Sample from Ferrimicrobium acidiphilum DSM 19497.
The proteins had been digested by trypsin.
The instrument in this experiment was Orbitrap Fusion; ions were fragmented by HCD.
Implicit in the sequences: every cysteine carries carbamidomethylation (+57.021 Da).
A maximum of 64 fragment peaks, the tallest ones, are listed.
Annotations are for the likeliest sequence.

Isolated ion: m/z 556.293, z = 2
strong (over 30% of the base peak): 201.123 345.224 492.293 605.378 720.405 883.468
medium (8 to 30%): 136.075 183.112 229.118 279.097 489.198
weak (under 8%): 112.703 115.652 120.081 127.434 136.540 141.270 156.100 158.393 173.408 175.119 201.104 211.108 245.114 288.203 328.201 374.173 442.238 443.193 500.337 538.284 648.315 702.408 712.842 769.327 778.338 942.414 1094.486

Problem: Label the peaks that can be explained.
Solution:
* 175.119 = y1
* 288.203 = y2
* 345.224 = y3
* 492.293 = y4
* 605.378 = y5
* 720.405 = y6
* 883.468 = y7
* 442.238 = y7^2
* 229.118 = b2
* 328.201 = y3-NH3
* 211.108 = b2-H2O
* 374.173 = b3-H2O
* 489.198 = b4-H2O
* 201.123 = a2
* 279.097 = internal-YD
* 120.081 = imm(F)
* 136.075 = imm(Y)

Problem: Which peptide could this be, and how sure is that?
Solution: EVYDLFGIR
Assignment confidence: 99%

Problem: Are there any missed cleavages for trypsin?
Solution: No site was missed.

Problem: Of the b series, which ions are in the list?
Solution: b2.

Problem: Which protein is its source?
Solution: NADH-quinone oxidoreductase subunit 5 (nqo5, A0A0D8FWJ9), residues 100 to 108.